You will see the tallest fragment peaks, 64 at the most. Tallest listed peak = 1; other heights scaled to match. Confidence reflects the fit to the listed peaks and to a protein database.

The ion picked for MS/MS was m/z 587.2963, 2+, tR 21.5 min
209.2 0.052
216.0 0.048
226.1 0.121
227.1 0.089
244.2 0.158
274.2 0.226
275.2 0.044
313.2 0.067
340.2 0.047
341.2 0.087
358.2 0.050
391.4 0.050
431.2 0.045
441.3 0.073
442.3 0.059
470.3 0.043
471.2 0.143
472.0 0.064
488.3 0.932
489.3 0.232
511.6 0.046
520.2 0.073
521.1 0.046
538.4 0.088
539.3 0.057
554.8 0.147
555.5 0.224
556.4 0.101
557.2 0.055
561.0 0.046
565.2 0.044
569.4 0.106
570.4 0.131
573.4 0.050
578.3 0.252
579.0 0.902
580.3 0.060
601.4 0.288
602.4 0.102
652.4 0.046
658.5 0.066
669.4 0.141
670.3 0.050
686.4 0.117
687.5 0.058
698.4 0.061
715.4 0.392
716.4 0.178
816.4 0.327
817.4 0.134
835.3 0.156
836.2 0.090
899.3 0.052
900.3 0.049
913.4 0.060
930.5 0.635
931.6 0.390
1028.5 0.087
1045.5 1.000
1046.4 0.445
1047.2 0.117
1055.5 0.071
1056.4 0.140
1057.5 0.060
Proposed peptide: KDNTNLPSER
Conf.: 99%
Modified residues: none | Formula: C47H80N16O19 | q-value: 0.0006 | Neutral mass: 1172.578 Da | Stretches of unproven order: S8-R10
Annotation:
b2-H2O: 226.1
b2: 244.2
b3-H2O: 340.2
b3-NH3: 341.2
b3: 358.2
y3: 391.4
a4: 431.2
b4-H2O: 441.3
y4-H2O: 470.3
y4-NH3: 471.2
y4: 488.3
y4 M+1: 489.3
b5: 573.4
prec-H2O²⁺: 578.3
y5: 601.4
y5 M+1: 602.4
b6-NH3: 669.4
b6-NH3 M+1: 670.3
b6: 686.4
b6 M+1: 687.5
y6-NH3: 698.4
y6: 715.4
y6 M+1: 716.4
y7: 816.4
y7 M+1: 817.4
y8-NH3: 913.4
y8: 930.5
y8 M+1: 931.6
y9-NH3: 1028.5
y9: 1045.5
y9 M+1: 1046.4

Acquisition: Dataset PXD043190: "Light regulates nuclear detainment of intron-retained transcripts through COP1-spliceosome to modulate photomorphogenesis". The sample was taken from Arabidopsis thaliana. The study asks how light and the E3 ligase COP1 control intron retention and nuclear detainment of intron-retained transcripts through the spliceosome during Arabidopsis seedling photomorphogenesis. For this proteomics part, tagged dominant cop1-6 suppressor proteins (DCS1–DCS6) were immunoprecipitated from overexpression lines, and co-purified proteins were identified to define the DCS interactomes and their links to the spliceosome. Sample details: genotype: DCS5 overexpression (YFP tag); treatment: immunoprecipitation bait DCS5 (YFP tag). The proteins were cleaved with trypsin. The peptide ions were fragmented by HCD; the mass spectrometer was Orbitrap Fusion. Fragment masses are of low resolution, good to about 0.5 m/z.